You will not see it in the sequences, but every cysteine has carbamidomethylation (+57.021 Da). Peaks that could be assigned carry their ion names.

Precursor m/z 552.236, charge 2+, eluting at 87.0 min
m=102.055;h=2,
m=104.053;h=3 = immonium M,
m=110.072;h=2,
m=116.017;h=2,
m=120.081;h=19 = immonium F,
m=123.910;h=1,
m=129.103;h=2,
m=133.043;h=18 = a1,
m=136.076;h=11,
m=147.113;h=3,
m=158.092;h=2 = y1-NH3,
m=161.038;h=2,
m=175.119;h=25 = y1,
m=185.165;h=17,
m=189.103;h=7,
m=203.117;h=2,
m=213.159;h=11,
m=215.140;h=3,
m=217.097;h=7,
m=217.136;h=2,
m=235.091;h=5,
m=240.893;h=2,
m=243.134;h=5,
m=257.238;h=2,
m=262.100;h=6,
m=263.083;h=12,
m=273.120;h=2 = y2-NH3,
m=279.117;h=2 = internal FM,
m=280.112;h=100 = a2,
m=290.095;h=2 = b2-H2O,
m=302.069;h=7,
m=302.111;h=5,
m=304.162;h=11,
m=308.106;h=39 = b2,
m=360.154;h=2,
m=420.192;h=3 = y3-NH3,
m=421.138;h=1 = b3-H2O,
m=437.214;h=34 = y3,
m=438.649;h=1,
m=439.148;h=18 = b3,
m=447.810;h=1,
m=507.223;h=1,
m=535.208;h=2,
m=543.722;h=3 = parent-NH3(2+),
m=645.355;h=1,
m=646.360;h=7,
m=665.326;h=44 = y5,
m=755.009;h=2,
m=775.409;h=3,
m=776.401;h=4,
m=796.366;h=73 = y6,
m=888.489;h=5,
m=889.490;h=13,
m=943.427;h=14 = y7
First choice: CFMLDFDR - 99%
Modifications: only the fixed ones
Share of listed intensity explained: 70%
Backbone bonds with an ion: 5 of 7
Stretches of unproven order: L4-D5, F6-D7

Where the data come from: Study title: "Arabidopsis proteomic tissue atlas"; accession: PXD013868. Species sampled: Arabidopsis thaliana. Conditions of this sample: strain: Columbia-0; genotype: wild type. The proteins underwent trypsin digestion. The spectra come from Q Exactive HF, and fragmentation was by HCD.